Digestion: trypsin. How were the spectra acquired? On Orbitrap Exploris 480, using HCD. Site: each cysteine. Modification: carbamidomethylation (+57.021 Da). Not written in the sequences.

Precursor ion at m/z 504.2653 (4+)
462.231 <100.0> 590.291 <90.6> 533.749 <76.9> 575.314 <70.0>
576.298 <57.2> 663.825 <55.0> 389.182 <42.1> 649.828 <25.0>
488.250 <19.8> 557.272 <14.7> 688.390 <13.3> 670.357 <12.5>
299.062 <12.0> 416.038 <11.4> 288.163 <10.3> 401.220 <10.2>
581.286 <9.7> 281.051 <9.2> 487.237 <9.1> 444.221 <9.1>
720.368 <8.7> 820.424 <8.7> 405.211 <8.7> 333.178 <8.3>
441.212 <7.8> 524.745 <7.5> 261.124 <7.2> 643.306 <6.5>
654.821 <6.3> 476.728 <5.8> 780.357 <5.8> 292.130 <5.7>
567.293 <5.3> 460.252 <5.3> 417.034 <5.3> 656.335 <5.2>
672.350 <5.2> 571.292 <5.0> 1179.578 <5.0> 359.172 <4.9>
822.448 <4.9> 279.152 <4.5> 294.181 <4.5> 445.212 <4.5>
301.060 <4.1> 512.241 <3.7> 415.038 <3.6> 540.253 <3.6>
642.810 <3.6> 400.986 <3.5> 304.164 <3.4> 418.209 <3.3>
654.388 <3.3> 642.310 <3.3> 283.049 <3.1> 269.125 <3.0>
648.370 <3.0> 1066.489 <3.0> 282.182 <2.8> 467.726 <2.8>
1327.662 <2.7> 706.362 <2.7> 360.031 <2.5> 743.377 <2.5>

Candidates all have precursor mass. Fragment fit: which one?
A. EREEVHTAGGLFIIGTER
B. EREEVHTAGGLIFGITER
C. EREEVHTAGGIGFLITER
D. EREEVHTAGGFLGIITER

Option: A; peptide: EREEVHTAGGLFIIGTER. Count the b and y ions that match: 16 for A, 13 for B, 10 for C and 10 for D.

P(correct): 0.99
Annotation: b2-NH3 (269.13), y5-H2O(2+) (279.15), y5(2+) (288.16), y2 (304.16), y3 (405.21), b7(2+) (441.21), y4-H2O (444.22), y4 (462.23), b8-H2O(2+) (467.73), b8(2+) (476.73), b10-H2O(2+) (524.75), b10(2+) (533.75), y5 (575.31), b11-H2O(2+) (581.29), b11(2+) (590.29), b5 (643.31), b12-H2O(2+) (654.82), b12(2+) (663.83), y6 (688.39), b13(2+) (720.37), b6 (780.36), b10 (1066.49), b11 (1179.58)